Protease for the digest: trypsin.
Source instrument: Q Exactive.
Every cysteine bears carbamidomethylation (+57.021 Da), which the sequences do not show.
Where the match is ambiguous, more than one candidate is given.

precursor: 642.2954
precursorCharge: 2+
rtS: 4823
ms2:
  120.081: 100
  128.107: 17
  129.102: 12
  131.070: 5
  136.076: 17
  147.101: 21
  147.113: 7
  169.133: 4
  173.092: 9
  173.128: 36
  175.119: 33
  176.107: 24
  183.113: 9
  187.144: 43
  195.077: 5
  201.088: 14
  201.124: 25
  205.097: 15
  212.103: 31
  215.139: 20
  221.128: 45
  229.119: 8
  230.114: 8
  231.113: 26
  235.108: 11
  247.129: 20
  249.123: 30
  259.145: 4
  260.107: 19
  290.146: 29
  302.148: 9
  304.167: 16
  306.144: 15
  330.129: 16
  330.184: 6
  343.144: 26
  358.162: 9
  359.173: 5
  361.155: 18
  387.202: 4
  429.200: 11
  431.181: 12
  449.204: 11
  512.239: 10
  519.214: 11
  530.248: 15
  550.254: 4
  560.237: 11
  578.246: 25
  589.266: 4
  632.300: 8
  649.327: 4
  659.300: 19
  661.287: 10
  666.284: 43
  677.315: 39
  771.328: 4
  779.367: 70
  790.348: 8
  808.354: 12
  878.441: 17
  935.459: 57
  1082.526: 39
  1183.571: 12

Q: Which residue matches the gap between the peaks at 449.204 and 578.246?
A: The gap is 129.042, which matches glutamate (E), residue mass 129.043.

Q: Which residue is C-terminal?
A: Aspartate, written D.

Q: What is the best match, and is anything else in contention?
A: FTAEEVMQTID (prob. 99%)

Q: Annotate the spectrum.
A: 120.081 = Imm-F, 221.128 = a2, 229.119 = y2-H2O, 231.113 = b2-H2O, 247.129 = y2, 249.123 = b2, 302.148 = b3-H2O, 330.129 = int AEE, 343.144 = int MQT-H2O, 358.162 = int EEV, 359.173 = int VMQ, 361.155 = int MQT, 429.200 = int AEEV, 449.204 = b4, 550.254 = a5, 560.237 = b5-H2O, 578.246 = b5, 589.266 = y5-H2O, 659.300 = b6-H2O, 677.315 = b6, 790.348 = b7-H2O, 808.354 = b7
Likely also present: VTFGVLFNDDR/2 at m/z 641.82, with 175.119 = y1, 201.124 = b2, 290.146 = y2, 519.214 = y4, 666.284 = y5, 779.367 = y6, 878.441 = y7, 935.459 = y8, 1082.526 = y9, 1183.571 = y10